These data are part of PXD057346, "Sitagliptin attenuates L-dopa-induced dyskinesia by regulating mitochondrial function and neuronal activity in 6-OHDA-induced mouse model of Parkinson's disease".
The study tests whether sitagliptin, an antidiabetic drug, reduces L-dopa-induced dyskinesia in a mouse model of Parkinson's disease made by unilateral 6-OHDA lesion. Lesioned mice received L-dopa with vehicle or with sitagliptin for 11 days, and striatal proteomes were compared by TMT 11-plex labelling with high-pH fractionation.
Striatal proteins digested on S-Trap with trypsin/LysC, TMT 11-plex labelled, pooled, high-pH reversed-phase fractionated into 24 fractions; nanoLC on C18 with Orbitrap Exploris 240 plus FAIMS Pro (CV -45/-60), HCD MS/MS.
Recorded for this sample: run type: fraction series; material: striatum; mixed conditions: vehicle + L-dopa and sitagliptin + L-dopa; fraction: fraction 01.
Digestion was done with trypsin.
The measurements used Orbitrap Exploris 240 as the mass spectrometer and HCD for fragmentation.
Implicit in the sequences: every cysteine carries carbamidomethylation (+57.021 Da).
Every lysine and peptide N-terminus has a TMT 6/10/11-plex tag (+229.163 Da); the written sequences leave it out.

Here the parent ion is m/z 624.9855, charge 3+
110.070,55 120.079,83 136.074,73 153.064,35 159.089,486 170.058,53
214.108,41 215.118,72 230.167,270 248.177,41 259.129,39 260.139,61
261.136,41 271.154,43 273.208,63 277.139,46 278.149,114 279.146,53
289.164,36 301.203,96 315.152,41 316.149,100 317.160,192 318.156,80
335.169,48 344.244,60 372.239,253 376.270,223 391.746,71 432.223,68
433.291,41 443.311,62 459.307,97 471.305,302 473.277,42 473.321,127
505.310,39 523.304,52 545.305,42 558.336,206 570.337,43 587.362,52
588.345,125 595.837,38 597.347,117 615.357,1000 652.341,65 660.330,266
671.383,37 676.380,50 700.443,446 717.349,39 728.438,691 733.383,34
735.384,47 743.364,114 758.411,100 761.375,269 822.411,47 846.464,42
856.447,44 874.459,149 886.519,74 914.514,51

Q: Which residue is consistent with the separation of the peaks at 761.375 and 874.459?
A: Between the peaks lies a gap of 113.084, matching leucine or isoleucine (L/I), for which the residue mass is 113.084.

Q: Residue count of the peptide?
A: 12 residues long.

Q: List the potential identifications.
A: SDLDTLLSM(ox)EM(ox)K
Confidence: 99%

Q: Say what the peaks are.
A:
y1+ +K	376.270
y2+ +M(ox)	523.304
y3+ +E	652.341
b2+ +SD	432.223
b3+ +L	545.305
b4+ +D	660.330
b5+ +T	761.375
b6+ +L	874.459
y2-CH4SO+	459.307
y3-CH4SO+	588.345
y4-CH4SO+	735.384
y5-CH4SO+	822.411
b5-H2O+	743.364
b6-H2O+	856.447
a5+	733.383
a6+	846.464
tag ion	230.167

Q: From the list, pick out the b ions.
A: b2, b3, b4, b5 and b6.